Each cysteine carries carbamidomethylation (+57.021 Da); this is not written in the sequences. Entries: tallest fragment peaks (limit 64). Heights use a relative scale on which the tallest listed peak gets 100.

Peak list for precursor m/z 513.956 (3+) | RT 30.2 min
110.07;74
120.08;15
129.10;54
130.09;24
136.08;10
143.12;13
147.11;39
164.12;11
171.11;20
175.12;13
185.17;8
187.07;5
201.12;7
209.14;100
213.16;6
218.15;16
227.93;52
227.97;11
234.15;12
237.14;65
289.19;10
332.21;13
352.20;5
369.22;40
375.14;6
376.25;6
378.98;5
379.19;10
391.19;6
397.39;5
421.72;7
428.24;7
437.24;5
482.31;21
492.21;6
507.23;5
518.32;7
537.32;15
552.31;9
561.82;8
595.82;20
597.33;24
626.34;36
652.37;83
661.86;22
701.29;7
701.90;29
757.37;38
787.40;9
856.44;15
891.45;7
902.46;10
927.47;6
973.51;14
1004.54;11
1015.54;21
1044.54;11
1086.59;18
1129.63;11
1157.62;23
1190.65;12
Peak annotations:
147.11,y1 +K
218.15,y2 +A
289.19,y3 +A
891.45,y8
1004.54,y9 +L
552.31,y10 2+ +V
1190.65,y11 +S
595.82,y11 2+
652.37,y12 2+ +L
701.90,y13 2+ +V
237.14,b2 +HV
561.82,b10 2+
626.34,b11 2+ +E
661.86,b12 2+ +A
129.10,y1-H2O
130.09,y1-NH3
201.12,y2-NH3
787.40,y7-NH3
1086.59,y10-NH3
332.21,b3-H2O
209.14,a2
185.17,int(VL-CO)
213.16,int(VL)
110.07,immonium H
Rank 1: HVLSVLSRTEEAAK (confident, 99%)
Modified residues: none; Chemical formula: C66H114N20O22; Calculated mass: 1538.8417 Da; Backbone bonds with an ion: 10 of 13; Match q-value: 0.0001

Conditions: The study's record names Mus musculus and Heterocephalus glaber. Recorded for this sample: extract: in-gel tryptic digest. enzyme=trypsin. Spectra were acquired by HCD fragmentation; the instrument was Orbitrap Exploris 480.